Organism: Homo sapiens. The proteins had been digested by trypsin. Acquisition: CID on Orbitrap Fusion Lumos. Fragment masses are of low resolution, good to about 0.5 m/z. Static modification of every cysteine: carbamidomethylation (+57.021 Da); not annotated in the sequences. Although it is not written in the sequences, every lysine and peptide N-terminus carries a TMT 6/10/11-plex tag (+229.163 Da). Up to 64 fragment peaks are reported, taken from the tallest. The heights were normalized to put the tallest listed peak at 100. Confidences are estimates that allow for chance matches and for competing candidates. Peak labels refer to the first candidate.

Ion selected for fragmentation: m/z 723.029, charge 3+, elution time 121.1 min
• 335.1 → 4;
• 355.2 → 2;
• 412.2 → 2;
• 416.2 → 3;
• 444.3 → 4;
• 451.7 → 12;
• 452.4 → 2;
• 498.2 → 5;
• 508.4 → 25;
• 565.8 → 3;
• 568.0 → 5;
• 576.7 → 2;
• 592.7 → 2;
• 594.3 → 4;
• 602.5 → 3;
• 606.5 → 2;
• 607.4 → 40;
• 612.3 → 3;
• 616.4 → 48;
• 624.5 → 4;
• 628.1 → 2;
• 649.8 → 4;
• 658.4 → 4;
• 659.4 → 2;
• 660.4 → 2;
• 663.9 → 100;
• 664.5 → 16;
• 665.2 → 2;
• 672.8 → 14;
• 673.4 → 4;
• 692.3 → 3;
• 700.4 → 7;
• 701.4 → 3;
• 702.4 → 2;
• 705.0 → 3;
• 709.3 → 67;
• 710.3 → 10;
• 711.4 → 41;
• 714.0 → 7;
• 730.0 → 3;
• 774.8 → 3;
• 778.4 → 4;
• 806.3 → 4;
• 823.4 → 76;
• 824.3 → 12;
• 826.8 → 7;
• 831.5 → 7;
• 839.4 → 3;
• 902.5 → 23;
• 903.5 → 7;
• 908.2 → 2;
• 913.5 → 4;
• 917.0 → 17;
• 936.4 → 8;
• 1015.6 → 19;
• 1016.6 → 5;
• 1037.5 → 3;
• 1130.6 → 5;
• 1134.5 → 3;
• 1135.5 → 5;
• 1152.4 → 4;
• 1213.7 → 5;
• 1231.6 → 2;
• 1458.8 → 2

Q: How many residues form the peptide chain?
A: It has 16 residues.

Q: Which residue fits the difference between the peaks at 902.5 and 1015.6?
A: The gap comes to 113.1. The residue that fits is leucine or isoleucine (L/I), residue mass 113.1.

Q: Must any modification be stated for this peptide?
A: No.

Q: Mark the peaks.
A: 335.1 y2; 355.2 y5++; 412.2 y6++; 451.7 b6++; 498.2 y3; 508.4 b7++; 576.7 y9++; 594.3 y4-H2O; 607.4 b9-H2O++; 612.3 y4; 616.4 b9++; 663.9 b10-H2O++; 672.8 b10++; 692.3 y5-NH3; 700.4 b4; 701.4 b4 isotope; 709.3 y5; 710.3 y5 isotope; 730.0 b11++; 778.4 b12++; 806.3 y6-NH3; 823.4 y6; 824.3 y6 isotope; 831.5 b5; 902.5 b6; 903.5 b6 isotope; 917.0 b14++; 936.4 y7; 1015.6 b7; 1016.6 b7 isotope; 1037.5 y8; 1130.6 b8; 1134.5 y9-H2O; 1135.5 y9-NH3; 1152.4 y9; 1213.7 b9-H2O; 1231.6 b9; 1458.8 b11

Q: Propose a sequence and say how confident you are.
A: VELEMAIDTLNPNYCR - 99%

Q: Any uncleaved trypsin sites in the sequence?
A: Count: 0.